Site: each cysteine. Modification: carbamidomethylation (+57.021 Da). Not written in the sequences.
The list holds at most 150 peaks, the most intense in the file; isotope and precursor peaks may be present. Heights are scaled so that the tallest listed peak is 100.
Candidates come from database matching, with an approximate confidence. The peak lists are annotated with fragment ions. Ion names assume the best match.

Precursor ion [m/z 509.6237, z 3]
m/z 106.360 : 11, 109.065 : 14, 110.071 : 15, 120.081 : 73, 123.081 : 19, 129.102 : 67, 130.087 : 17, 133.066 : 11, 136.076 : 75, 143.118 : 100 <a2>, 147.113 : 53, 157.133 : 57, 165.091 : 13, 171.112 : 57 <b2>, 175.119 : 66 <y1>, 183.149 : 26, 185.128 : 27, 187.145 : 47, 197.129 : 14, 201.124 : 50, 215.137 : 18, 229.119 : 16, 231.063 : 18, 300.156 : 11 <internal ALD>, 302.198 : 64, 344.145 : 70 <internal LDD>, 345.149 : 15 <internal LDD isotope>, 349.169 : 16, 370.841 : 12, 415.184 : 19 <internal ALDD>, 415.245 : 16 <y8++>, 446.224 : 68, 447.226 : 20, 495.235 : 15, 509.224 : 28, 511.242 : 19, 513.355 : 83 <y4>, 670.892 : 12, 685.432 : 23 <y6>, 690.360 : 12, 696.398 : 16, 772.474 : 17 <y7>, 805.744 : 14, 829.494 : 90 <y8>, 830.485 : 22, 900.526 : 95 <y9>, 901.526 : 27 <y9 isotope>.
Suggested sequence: VALDDLAGSTAPLKR
Certainty: 99%
Modified residues: none | Theoretical neutral mass: 1525.8464 Da | Explained intensity: 42% | Backbone bonds with an ion: 7 of 14 | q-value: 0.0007 | Source protein: Uncharacterized protein (PTTT1_LOCUS52891, A0A8J9XAA0) | Protein positions: 8-22 | Measured neutral mass: 1525.849 Da

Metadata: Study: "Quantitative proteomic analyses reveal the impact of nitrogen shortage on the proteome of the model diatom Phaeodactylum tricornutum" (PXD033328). In terms of species, the sample is from Phaeodactylum tricornutum. Sample details: strain: Pt1 CCMP2561; material: cells; time: 7 days. The digestion used trypsin. Instrument: Q Exactive HF; fragmentation: HCD.